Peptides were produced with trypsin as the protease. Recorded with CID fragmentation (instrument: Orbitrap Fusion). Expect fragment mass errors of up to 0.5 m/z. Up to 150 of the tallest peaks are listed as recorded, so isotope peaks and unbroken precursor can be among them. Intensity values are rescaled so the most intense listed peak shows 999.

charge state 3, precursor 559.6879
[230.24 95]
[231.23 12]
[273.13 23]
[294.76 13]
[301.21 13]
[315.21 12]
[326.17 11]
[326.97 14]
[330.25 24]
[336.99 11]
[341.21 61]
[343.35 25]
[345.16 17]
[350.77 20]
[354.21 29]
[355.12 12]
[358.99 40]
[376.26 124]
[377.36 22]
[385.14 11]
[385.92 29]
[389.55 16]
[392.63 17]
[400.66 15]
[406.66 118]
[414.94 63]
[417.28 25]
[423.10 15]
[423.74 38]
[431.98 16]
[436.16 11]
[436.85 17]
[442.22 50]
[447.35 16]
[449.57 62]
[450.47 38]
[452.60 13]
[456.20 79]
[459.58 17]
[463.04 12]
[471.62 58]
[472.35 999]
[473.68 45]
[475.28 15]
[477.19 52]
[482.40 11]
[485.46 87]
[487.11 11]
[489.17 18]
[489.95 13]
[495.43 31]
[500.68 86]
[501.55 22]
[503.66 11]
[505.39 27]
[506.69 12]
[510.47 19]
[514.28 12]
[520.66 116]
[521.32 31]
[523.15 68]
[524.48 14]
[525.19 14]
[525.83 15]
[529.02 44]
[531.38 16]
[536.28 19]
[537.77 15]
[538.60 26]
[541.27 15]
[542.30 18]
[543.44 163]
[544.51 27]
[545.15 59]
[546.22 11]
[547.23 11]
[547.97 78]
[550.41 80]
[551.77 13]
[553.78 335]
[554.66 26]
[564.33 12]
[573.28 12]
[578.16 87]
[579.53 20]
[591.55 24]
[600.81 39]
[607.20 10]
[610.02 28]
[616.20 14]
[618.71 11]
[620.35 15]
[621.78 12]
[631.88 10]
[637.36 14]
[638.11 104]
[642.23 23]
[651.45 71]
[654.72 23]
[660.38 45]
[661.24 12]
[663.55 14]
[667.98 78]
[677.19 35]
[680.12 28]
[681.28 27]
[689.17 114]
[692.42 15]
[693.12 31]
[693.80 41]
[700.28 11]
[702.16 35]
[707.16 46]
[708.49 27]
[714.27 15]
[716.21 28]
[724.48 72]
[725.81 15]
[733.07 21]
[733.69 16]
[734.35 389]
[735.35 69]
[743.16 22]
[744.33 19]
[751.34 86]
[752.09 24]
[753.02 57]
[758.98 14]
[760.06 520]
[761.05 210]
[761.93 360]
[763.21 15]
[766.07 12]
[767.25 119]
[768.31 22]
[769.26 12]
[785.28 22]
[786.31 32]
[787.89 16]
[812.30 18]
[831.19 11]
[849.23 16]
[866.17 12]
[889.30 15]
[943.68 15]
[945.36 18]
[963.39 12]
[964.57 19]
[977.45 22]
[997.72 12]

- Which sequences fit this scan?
  - (tmt)-LK(tmt)QDGLSTK(tmt): 0.98

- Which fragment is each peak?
  343.35,b1
376.26,y1
377.36,y1 isotope
472.35,b4++
500.68,b5++
553.78,parent-H2O+++
734.35,y5
735.35,y5 isotope
977.45,y7

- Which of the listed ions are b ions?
  b1, b4 and b5.

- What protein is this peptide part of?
  G-protein coupled receptors family 2 profile 2 domain-containing protein (PAPYR_5800, A0ABQ8UNV7), residues 103 to 111.

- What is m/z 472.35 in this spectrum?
  The ion observed at m/z 472.35 is b4++. It represents the first 4 residues (LKQD), charge 2+.